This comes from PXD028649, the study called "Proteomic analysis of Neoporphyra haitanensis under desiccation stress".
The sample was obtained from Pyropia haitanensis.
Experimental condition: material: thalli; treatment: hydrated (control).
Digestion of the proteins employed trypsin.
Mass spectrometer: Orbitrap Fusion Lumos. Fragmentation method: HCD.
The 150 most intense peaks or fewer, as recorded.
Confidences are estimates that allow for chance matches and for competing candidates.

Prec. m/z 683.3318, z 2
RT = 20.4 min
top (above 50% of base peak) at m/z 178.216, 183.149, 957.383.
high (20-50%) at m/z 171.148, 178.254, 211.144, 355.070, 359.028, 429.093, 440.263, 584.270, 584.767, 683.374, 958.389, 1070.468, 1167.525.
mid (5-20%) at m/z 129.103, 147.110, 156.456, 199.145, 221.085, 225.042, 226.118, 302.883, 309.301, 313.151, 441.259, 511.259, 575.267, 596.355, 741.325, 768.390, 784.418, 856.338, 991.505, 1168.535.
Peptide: VVPLTDDDSNYK - highly likely
Modifications: none; Elemental formula: C59H92N14O23; Mass error: +2.2 ppm; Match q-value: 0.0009
Interpreted peaks: 957.383 y8, 1167.525 y10, 958.389 y8 iso1, 584.270 y10²⁺, 171.148 a2, 1070.468 y9, 584.767 y10²⁺ iso1, 575.267 y10-H2O²⁺, 1168.535 y10 iso1, 511.259 y4, 199.145 b2, 856.338 y7, 129.103 y1-H2O